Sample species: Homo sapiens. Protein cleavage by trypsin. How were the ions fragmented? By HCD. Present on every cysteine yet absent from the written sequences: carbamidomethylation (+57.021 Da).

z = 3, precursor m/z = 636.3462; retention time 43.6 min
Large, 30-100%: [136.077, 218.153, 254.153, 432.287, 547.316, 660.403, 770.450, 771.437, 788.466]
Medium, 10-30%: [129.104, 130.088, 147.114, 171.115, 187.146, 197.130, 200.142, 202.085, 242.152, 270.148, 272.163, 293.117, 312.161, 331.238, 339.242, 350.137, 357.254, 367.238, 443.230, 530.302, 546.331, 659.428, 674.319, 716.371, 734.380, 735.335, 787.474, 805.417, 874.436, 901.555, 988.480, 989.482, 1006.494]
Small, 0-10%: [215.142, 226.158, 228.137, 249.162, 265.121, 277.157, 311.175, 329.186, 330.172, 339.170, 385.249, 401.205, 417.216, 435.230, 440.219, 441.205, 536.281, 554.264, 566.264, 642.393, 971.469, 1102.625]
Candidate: IGTIYEGASNIQLN[Deamidated]TIAK
Probability: 98%
PTMs: deamidation on N14 | Chemical formula: C84H139N21O29 | Calculated monoisotopic mass: 1906.0048 Da | Precursor error: +6.3 ppm | Cleavages seen: 13 of 17 | From protein: Short/branched chain specific acyl-CoA dehydrogenase, mitochondrial (ACADSB, P45954) | Location: 409-426 | Observed mass: 1906.017 Da
Peak identities:
147.114: y1
218.153: y2
331.238: y3
432.287: y4
547.316: y5
660.403: y6
788.466: y7
901.555: y8
1102.625: y10
171.115: b2
272.163: b3
385.249: b4
734.380: b7
805.417: b8
1006.494: b10
129.104: y1-H2O
130.088: y1-NH3
200.142: y2-H2O
642.393: y6-H2O
770.450: y7-H2O
771.437: y7-NH3
254.153: b3-H2O
367.238: b4-H2O
530.302: b5-H2O
716.371: b7-H2O
874.436: b9-H2O
988.480: b10-H2O
357.254: a4
187.146: internal-TI-CO
197.130: internal-TI-H2O
202.085: internal-SN
215.142: internal-TI
228.137: internal-NI
242.152: internal-IQ
249.162: internal-IY-CO
265.121: internal-YE-CO
277.157: internal-IY
293.117: internal-YE
312.161: internal-LN[Deamidated]T-H2O
330.172: internal-LN[Deamidated]T
350.137: internal-YEG
401.205: internal-N[Deamidated]TIA
435.230: internal-GTIY
443.230: internal-SNIQ
136.077: imm. Y
989.482: b10-H2O iso1